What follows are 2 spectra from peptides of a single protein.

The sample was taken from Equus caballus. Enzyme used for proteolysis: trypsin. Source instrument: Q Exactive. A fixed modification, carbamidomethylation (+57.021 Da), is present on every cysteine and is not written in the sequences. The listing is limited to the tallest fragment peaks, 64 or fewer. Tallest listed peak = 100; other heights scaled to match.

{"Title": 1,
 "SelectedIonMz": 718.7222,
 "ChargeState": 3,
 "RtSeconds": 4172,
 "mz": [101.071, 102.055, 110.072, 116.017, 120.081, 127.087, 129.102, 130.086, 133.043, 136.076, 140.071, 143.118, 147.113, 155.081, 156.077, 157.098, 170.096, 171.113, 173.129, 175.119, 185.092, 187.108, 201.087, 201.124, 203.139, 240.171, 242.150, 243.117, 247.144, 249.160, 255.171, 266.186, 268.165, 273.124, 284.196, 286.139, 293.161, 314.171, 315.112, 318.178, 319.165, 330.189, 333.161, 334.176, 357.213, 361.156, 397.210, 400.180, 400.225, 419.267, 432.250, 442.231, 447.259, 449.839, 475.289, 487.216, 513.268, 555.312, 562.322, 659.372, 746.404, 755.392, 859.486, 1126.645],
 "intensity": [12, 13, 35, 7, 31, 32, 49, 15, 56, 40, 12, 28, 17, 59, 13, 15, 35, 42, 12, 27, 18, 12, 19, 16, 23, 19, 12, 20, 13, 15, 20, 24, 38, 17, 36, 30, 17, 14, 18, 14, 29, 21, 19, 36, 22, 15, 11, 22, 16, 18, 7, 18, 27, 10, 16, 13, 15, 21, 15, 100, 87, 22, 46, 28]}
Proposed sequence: LGDVGIAELCPGLLSPSSQLK (confidence 99%)
Peak labels: 101.07: Imm-Q, 102.06: Imm-E, 129.10: y1-H2O, 130.09: y1-NH3, 133.04: Imm-C(cam), 143.12: a2, 147.11: y1, 171.11: b2, 242.15: int(GIA), 268.17: int(PGL), 284.20: int(GLL), 286.14: b3, 314.17: int(IAE), 315.11: int(CPG), 330.19: y6++, 400.18: int(PSSQ), 442.23: b5, 475.29: y4, 513.27: int(PSSQL), 555.31: b6, 562.32: y5, 659.37: y6, 746.40: y7, 755.39: b8, 859.49: y8, 1126.65: y11

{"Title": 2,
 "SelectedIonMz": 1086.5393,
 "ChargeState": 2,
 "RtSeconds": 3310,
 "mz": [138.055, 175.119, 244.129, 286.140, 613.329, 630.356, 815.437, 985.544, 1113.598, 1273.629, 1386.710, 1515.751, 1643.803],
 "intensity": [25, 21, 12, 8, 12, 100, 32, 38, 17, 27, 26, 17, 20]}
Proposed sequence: LGDSGVQELCQGLGQPGSTLR (confidence 99%)
Peak labels: 175.12: y1, 244.13: int(SGV), 286.14: b3, 613.33: y6-NH3, 630.36: y6, 815.44: y8, 985.54: y10, 1113.60: y11, 1273.63: y12, 1386.71: y13, 1515.75: y14, 1643.80: y15

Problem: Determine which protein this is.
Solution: Ribonuclease inhibitor (RNH1, A0A3Q2GW51).

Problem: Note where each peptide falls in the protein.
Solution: LGDVGIAELCPGLLSPSSQLK (461-481), LGDSGVQELCQGLGQPGSTLR (575-595).

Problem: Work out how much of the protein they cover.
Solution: 6% (42 of 683 residues).